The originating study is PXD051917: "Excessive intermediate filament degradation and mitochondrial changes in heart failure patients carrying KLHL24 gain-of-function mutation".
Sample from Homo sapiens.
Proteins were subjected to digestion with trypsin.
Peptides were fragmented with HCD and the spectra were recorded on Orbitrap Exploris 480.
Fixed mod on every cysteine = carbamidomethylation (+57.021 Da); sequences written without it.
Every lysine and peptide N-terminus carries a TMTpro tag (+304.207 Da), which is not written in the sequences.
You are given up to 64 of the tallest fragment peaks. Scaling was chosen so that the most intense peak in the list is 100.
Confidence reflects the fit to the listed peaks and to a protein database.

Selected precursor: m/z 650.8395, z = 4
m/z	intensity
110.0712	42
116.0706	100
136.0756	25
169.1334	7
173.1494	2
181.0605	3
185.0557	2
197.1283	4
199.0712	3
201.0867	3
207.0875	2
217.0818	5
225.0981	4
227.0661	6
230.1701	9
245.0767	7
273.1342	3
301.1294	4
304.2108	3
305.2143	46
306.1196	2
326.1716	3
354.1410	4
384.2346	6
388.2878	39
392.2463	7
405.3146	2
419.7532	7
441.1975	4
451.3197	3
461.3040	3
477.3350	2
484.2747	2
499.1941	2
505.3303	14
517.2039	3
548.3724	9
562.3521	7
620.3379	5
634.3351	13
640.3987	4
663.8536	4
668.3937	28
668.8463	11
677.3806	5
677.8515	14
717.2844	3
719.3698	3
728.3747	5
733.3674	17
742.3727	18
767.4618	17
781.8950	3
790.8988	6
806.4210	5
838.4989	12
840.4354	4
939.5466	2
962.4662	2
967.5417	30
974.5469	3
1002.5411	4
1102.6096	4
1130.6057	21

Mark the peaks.
y1 at 116.07; y2 at 548.37; b1 at 392.25; b2 at 505.33; b3 at 668.39; b4 at 767.46; b5 at 838.50; b6 at 967.54; b7 at 1130.61; b8 2+ at 634.34; b9 2+ at 677.85; b10 2+ at 742.37; b11 2+ at 790.90; b12 2+ at 840.44; b14 2+ at 962.47; y6-H2O at 1002.54; b9-H2O 2+ at 668.85; b10-H2O 2+ at 733.37; b11-H2O 2+ at 781.90; a2 at 477.34; a3 at 640.40; a6 at 939.55; a7 at 1102.61; internal PV-CO at 169.13; internal PV at 197.13; internal SE-H2O at 199.07; internal AE at 201.09; internal HS-H2O at 207.09; internal SE at 217.08; internal HS at 225.10; internal ED-H2O at 227.07; internal ED at 245.08; internal YH-CO at 273.13; internal YH at 301.13; internal EPV at 326.17; internal HSE at 354.14; internal PVED at 441.20; internal EYHS at 517.20; internal EK at 562.35; internal DEK at 677.38; internal EDEK at 806.42; immonium H at 110.07; immonium Y at 136.08; tag ion at 305.21

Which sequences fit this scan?
SLYVAEYHSEPVEDEKP
Posterior probability: 99%